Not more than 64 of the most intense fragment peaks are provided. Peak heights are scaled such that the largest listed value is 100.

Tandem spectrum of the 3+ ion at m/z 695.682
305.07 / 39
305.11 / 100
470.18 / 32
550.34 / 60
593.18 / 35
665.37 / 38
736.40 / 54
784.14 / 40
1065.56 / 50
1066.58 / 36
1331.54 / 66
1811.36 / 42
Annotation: 550.34 y4; 665.37 y5; 736.40 y6; 1065.56 y9
Top candidate: ESLDPFM[+15.9949]LATDLADYLVR, 60%; else anything else, 40%
Neutral mass: 2084.024 Da

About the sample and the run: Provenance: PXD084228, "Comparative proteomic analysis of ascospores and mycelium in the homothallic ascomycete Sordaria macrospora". The sample comes from Sordaria macrospora. Recorded for this sample: genotype: wild type; medium: SWG medium. The proteins had been digested by trypsin. The instrument was Q Exactive HF, and the fragmentation method was HCD.